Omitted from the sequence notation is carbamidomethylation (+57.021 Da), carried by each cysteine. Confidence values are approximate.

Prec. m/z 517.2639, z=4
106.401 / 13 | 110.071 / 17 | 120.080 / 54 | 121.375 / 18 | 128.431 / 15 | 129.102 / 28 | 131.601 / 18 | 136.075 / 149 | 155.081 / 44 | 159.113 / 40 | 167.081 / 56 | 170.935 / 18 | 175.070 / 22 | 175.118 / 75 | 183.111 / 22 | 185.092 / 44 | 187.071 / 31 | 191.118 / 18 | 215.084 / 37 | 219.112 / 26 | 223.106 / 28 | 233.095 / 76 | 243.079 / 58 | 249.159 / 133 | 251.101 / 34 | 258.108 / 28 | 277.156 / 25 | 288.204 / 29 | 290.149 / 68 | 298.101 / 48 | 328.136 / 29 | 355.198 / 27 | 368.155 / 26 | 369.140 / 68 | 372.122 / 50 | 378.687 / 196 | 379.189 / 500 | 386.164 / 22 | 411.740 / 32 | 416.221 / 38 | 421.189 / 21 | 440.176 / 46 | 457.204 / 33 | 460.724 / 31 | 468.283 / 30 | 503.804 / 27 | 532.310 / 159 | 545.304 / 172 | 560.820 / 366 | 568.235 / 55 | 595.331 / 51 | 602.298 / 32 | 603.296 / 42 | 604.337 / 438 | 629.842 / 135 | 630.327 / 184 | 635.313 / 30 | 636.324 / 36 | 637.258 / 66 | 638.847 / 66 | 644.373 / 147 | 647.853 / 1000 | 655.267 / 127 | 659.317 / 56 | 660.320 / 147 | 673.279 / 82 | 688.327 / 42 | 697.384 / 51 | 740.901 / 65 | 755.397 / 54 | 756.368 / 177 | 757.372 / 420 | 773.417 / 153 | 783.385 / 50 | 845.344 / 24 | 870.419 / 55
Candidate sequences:
#1 QADAAESVSSGGALLHRPGSR, almost certain
Monoisotopic mass: 2065.0301 Da
Precursor error: -1.7 ppm
Explained intensity: 45%
Taxon: Toxoplasma gondii
Measured neutral mass: 2065.026 Da
Annotated peaks:
647.85: y13^2+
604.34: y12^2+
560.82: y11^2+
532.31: y10^2+
655.27: b7-H2O
673.28: b7
175.12: y1
369.14: b4-NH3
638.85: y13-H2O^2+
740.90: y15^2+
568.24: b6-H2O
697.38: y14^2+
595.33: y12-H2O^2+
298.10: b3-NH3
440.18: b5-NH3
155.08: PG internal
416.22: y4
457.20: b5
411.74: y7^2+
602.30: b19^3+
187.07: AD internal
468.28: y8^2+
258.11: ADA internal
355.20: y6^2+
503.80: y9^2+
368.16: b4-H2O
175.07: SS internal
386.16: b4
110.07: imm H

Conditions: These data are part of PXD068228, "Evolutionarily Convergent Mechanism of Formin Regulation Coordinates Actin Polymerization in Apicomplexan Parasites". Organism of origin: Toxoplasma gondii ME49. Experimental condition: strain: ME49; extract: in-gel tryptic digest. Peptides were generated by digestion with trypsin. Spectra from Orbitrap Eclipse.